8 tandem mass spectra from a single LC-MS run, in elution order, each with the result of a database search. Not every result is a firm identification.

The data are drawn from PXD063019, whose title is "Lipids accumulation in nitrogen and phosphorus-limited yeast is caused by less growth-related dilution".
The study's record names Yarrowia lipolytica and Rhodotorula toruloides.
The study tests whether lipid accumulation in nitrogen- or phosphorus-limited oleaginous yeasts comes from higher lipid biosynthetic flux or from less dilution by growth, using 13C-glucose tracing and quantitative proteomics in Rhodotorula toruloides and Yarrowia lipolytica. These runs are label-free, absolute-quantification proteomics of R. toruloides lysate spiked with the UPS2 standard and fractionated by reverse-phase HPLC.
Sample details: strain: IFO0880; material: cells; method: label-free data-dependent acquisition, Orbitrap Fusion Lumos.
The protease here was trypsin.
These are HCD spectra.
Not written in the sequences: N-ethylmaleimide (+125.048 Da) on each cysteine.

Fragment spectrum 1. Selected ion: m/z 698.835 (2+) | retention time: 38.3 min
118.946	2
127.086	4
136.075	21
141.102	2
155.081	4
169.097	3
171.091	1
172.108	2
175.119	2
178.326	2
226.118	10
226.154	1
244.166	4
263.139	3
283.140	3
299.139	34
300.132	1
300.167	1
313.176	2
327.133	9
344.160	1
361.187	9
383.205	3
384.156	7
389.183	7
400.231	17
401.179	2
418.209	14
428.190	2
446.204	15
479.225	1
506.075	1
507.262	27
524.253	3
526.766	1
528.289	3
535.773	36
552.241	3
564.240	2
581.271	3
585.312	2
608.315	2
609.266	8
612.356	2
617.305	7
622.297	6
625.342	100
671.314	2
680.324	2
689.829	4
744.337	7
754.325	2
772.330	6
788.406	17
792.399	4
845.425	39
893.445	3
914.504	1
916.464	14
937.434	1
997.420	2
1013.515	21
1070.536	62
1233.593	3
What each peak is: y1 +R at 175.119 | y4 +PGA at 400.231 | y5 +Q at 528.289 | y6 +P at 625.342 | y6++ at 313.176 | y7 +Y at 788.406 | y8 +G at 845.425 | y9 +A at 916.464 | y10 +P at 1013.515 | y10++ at 507.262 | y11 +G at 1070.536 | y11++ at 535.773 | y12 +Y at 1233.593 | y12++ at 617.305 | b2 +YY at 327.133 | b3 +G at 384.156 | b5 +PA at 552.241 | b6 +G at 609.266 | b7 +Y at 772.330 | y4-NH3 at 383.205 | y6-NH3 at 608.315 | b7-H2O at 754.325 | a2 at 299.139 | a5 at 524.253 | a6 at 581.271 | a7 at 744.337 | precursor-H2O++ at 689.829 | internal GP-CO at 127.086 | internal PA-CO at 141.102 | internal GP at 155.081 | internal PA at 169.097 | internal PQ at 226.118 | internal QPG at 283.140 | internal YPQ at 389.183 | internal GYPQ at 446.204 | imm Y at 136.075
Candidates:
  YYGPAGYPQPGAR (confidence 99%)
Cleavage: one end was not made by the enzyme

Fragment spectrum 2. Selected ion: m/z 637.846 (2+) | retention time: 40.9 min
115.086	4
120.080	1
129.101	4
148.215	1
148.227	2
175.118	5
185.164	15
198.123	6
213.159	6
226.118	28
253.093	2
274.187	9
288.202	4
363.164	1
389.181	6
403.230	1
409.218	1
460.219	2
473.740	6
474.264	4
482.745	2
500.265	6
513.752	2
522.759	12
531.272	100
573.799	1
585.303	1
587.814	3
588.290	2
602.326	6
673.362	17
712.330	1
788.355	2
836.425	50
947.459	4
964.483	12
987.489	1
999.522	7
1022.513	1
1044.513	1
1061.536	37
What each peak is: y1 +R at 175.118 | y2 +V at 274.187 | y3 +E at 403.230 | y4 +A at 474.264 | y5 +Q at 602.326 | y6 +A at 673.362 | y7 +Y at 836.425 | y8 +Q at 964.483 | y8++ at 482.745 | y9 +P at 1061.536 | y9++ at 531.272 | y10++ +L at 587.814 | b2 +VL at 213.159 | y5-NH3 at 585.303 | y8-NH3 at 947.459 | y8-H2O++ at 473.740 | y9-NH3 at 1044.513 | y9-NH3++ at 522.759 | a2 at 185.164 | internal PQ-CO at 198.123 | internal PQ at 226.118 | internal QYA at 363.164 | internal PQY at 389.181 | internal PQYA at 460.219
Candidates:
  VLPQYAQAEVR with an M+1 precursor (confidence 90%)

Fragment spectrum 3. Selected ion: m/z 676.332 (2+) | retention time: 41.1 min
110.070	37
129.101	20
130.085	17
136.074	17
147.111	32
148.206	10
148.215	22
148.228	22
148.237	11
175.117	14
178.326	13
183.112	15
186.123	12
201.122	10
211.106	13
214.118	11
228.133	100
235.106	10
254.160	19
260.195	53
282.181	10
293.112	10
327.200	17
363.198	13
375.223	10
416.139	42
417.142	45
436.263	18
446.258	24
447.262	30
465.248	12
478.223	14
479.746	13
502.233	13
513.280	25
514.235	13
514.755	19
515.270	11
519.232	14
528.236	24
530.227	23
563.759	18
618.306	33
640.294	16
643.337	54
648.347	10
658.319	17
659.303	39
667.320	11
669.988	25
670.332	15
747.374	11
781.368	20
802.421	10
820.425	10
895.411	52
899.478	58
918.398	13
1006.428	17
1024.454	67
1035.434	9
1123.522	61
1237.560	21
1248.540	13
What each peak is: y1 +K at 147.111 | y4 +EAV at 446.258 | y6 +GD at 618.306 | y7 +Y at 781.368 | y8 +N at 895.411 | y9 +E at 1024.454 | y10 +V at 1123.522 | y11 +N at 1237.560 | b2 +IN at 228.133 | b3 +V at 327.200 | y1-H2O at 129.101 | y1-NH3 at 130.085 | b2-NH3 at 211.106 | precursor-NH3++ at 667.320 | imm Y at 136.074
Candidates:
  INVENYGDEAVK with an M+1 precursor (confidence 99%)

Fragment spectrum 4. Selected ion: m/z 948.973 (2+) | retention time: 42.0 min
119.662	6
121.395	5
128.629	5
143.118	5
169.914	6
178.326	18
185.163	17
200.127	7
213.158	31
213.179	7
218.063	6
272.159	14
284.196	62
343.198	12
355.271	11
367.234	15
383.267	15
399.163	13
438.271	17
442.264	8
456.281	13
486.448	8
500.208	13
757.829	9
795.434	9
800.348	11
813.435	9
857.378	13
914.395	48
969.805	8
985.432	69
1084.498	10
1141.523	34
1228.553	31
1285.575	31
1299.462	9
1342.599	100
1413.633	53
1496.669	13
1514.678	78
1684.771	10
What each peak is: y3 +HQD at 399.163 | y4 +T at 500.208 | y7 +SNV at 800.348 | y8 +G at 857.378 | y9 +G at 914.395 | y10 +A at 985.432 | y11 +V at 1084.498 | y12 +G at 1141.523 | y13 +S at 1228.553 | y14 +G at 1285.575 | y15 +G at 1342.599 | y16 +A at 1413.633 | y17 +T at 1514.678 | y19 +AV at 1684.771 | b2 +LV at 213.158 | b3 +A at 284.196 | b4 +V at 383.267 | b10 at 813.435 | y17-H2O at 1496.669 | b10-H2O at 795.434 | a2 at 185.163 | a4 at 355.271 | internal AVT at 272.159 | internal AVTA at 343.198
Candidates:
  LVAVTAGGSGVAGGSNVTHQD (confidence 99%)
Cleavage: one end was not made by the enzyme

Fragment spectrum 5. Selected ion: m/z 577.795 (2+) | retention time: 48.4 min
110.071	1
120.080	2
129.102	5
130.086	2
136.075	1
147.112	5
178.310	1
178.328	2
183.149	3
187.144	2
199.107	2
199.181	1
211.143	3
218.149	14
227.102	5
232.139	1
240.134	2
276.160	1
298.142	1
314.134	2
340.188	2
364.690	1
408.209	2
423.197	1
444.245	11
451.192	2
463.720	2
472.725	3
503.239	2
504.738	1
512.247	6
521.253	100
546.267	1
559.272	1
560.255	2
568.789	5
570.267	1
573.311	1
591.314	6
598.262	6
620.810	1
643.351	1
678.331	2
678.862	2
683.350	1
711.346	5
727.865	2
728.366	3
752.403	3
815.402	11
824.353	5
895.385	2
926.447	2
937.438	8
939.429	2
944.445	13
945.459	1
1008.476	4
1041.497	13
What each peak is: y1 +K at 147.112 | y2 +A at 218.149 | y4 +PE at 444.245 | y5 +F at 591.314 | y6 +H at 728.366 | y6++ at 364.690 | y7 +S at 815.402 | y7++ at 408.209 | y8 +E at 944.445 | y8++ at 472.725 | y9 +P at 1041.497 | y9++ at 521.253 | b2 +IP at 211.143 | b3 +E at 340.188 | b6 +SHF at 711.346 | b8 +PE at 937.438 | b9 +A at 1008.476 | b9++ at 504.738 | y1-H2O at 129.102 | y1-NH3 at 130.086 | y8-H2O++ at 463.720 | y9-H2O++ at 512.247 | b5-H2O at 546.267 | a2 at 183.149 | a6 at 683.350 | precursor-H2O++ at 568.789 | internal PE-CO at 199.107 | internal PE at 227.102 | internal PES at 314.134 | internal PESH at 451.192 | internal PESHF at 598.262 | imm H at 110.071 | imm F at 120.080
Candidates:
  IPESHFPEAK (confidence 99%)
Cleavage: one end was not made by the enzyme

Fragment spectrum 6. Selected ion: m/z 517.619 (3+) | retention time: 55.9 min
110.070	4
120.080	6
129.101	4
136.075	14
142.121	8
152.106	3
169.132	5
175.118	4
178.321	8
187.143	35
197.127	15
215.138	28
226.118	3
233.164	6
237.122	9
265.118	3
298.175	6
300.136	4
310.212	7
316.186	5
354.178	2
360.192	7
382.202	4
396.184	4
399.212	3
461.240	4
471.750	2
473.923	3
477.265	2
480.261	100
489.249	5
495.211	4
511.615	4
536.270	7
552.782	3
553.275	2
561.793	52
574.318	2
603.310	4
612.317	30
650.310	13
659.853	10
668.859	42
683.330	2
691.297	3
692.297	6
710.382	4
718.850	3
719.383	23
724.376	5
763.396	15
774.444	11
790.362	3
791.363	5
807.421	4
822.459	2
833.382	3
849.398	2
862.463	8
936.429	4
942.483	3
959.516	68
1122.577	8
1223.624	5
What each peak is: y1 +R at 175.118 | y3 +AH(ox) at 399.212 | y4 +H at 536.270 | y5 +N at 650.310 | y6 +L at 763.396 | y6++ at 382.202 | y7 +V at 862.463 | y8 +P at 959.516 | y8++ at 480.261 | y9 +Y at 1122.577 | y9++ at 561.793 | y10 +T at 1223.624 | y10++ at 612.317 | y11++ +L at 668.859 | y12++ +T at 719.383 | b2 +IT at 215.138 | y8-NH3 at 942.483 | y8-NH3++ at 471.750 | y9-NH3++ at 553.275 | y10-H2O++ at 603.310 | y11-H2O++ at 659.853 | y12-H2O++ at 710.382 | b2-H2O at 197.127 | b3-H2O at 310.212 | b5-H2O at 574.318 | a2 at 187.143 | precursor-H2O+++ at 511.615 | internal TY-CO at 237.122 | internal TY at 265.118 | internal TLT-H2O at 298.175 | internal TLT at 316.186 | internal YPV at 360.192 | internal TYPV at 461.240 | imm H at 110.070 | imm Y at 136.075
Candidates:
  ITLTYPVLNHAH(ox)R (confidence 70%)
  ITLTYPVLNH(ox)AHR (confidence 5%)
The peaks do not settle the modification site.

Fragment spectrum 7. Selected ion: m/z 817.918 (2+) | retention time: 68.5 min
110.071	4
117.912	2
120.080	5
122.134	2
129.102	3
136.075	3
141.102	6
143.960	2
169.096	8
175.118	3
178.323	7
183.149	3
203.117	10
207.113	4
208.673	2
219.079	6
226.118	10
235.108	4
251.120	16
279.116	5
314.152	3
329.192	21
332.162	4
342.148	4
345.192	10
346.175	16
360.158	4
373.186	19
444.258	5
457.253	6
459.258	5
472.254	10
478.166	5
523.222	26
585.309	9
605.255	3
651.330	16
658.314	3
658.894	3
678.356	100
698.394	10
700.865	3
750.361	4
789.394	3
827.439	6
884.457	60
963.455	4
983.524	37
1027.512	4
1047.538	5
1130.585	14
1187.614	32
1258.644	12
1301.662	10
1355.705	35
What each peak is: y1 +R at 175.118 | y3 +PG at 329.192 | y4 +Q at 457.253 | y5 +Q at 585.309 | y6 +I at 698.394 | y7 +E at 827.439 | y8 +G at 884.457 | y9 +V at 983.524 | y10 +F at 1130.585 | y11 +G at 1187.614 | y12 +A at 1258.644 | y13 +P at 1355.705 | y13++ at 678.356 | b2 +FM at 279.116 | b7 at 750.361 | a2 at 251.120 | internal PA-CO at 141.102 | internal PA at 169.096 | internal QP at 226.118 | internal PAGF at 373.186 | internal PAGFV at 472.254 | imm F at 120.080
Candidates:
  FMPAGFVGEIQQPGR with an M+1 precursor (confidence 90%)

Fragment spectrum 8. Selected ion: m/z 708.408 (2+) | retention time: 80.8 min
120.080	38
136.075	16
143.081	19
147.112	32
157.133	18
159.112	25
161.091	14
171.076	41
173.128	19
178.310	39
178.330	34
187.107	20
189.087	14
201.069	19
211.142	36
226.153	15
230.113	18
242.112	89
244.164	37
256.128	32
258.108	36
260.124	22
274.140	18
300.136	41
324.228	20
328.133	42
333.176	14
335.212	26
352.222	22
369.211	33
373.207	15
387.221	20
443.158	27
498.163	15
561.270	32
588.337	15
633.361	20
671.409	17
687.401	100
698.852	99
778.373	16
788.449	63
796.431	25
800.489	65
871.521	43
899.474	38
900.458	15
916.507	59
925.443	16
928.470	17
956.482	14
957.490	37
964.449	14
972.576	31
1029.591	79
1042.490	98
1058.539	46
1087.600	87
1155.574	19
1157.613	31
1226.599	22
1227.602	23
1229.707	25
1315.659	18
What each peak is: y1 +K at 147.112 | y5 at 588.337 | y7 +SI at 788.449 | y8 +Q at 916.507 | y9 +L at 1029.591 | y11 +SI at 1229.707 | b2 +SV at 187.107 | b3 +S at 274.140 | b4 +I at 387.221 | y8-NH3 at 899.474 | b3-H2O at 256.128 | b4-H2O at 369.211 | a2 at 159.112
Candidates:
  SVSILQSIDVNLK (confidence 99%)
Cleavage: one end was not made by the enzyme